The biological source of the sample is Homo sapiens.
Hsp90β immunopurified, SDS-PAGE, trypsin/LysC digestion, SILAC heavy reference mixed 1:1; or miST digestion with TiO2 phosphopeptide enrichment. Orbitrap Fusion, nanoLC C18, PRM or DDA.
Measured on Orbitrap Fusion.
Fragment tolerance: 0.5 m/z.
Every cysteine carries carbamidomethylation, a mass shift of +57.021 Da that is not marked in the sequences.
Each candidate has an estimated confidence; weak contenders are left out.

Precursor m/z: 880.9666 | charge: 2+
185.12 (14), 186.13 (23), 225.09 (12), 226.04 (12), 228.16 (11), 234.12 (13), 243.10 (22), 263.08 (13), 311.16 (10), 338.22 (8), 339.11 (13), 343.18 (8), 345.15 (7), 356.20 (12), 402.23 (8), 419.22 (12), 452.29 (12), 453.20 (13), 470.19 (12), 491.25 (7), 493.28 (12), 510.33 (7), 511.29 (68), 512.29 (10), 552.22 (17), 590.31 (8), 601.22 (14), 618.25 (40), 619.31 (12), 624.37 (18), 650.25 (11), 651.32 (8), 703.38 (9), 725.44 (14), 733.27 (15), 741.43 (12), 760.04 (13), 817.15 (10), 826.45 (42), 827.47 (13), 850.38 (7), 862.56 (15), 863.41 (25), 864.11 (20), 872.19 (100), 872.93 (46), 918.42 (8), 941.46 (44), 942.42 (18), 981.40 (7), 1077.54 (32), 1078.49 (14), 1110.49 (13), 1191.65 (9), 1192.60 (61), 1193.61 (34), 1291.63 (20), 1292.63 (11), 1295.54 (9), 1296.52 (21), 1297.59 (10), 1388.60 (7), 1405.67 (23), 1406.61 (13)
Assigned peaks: y1 (185.12), b2-H2O (225.09), b2 (243.10), b3-H2O (338.22), b3-NH3 (339.11), y3 (343.18), b3 (356.20), b4-H2O (452.29), b4-NH3 (453.20), b4 (470.19), y5-H2O (493.28), y5 (511.29), y5 isotope (512.29), b5-NH3 (552.22), y6 (624.37), y13^2+ (703.38), y7 (725.44), y14^2+ (760.04), y15^2+ (817.15), y8 (826.45), y8 isotope (827.47), parent-H2O^2+ (872.19), parent-NH3^2+ (872.93), b8-NH3 (918.42), y9 (941.46), y9 isotope (942.42), y10 (1077.54), y10 isotope (1078.49), y11 (1192.60), y11 isotope (1193.61), y12 (1291.63), y12 isotope (1292.63), y13-NH3 (1388.60), y13 (1405.67), y13 isotope (1406.61)
Top candidate: QNLNVDK(+8)DTTLPASAR(+10)
How sure: 0.99
Also possible: none close
Mods: a heavy SILAC label on K7 and a heavy SILAC label on R16
Elemental formula: C60[13C]12H123N17[15N]6O27
Calculated mass: 1759.9183 Da
Mass error: +0.2 ppm
Protein: Hyaluronan mediated motility receptor (HMMR, O75330)
Order taken from the database: P12-A13, S14-A15